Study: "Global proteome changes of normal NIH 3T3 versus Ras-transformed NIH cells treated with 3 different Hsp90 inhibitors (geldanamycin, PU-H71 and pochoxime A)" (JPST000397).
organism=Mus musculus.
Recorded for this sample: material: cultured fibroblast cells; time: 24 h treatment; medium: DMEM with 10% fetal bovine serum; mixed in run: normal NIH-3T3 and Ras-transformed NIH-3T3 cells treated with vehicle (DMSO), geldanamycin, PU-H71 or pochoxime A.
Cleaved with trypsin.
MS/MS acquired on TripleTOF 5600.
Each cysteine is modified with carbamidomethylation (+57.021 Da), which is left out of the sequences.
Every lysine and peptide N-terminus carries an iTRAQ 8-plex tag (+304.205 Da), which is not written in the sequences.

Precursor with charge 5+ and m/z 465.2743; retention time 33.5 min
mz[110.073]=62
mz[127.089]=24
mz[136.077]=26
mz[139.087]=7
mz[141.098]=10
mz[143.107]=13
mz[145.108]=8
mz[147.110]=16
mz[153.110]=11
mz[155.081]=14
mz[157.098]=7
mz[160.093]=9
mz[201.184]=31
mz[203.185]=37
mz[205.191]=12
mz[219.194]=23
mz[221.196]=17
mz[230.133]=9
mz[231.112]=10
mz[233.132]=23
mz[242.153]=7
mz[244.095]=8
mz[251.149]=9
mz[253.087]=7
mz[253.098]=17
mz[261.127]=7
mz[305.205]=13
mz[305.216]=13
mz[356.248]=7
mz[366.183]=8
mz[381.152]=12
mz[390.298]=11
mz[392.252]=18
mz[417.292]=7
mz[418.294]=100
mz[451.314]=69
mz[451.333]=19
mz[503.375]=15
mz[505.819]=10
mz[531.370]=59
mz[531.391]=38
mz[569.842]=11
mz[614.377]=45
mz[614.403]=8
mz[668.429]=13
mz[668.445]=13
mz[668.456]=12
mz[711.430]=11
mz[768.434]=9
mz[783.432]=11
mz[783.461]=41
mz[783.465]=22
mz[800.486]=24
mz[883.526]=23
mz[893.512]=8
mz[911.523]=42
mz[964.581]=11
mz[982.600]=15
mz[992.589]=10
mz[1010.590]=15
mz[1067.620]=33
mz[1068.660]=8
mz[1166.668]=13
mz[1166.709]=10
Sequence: LLHDQVGVIQFGPYK
Conf.: 99%
Elemental formula: C95[13C]14H172N26[15N]2O27 | Theoretical neutral mass: 2321.3357 Da | Intensity explained: 49% | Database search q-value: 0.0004 | From protein: Coatomer subunit alpha (Copa, Q8CIE6) | Protein's organism: Mus musculus
Peak assignments: [(451.314, "y1 +K"), (614.377, "y2 +Y"), (711.430, "y3 +P"), (418.294, "b1 +L"), (531.391, "b2 +L"), (668.445, "b3 +H"), (783.465, "b4 +D"), (911.523, "b5 +Q"), (1010.590, "b6 +V"), (1067.620, "b7 +G"), (1166.668, "b8 +V"), (893.512, "b5-H2O"), (992.589, "b6-H2O"), (390.298, "a1"), (883.526, "a5"), (982.600, "a6"), (155.081, "internal GP"), (157.098, "internal VG"), (251.149, "internal LH"), (381.152, "internal HDQ"), (110.073, "immonium H"), (136.077, "immonium Y")]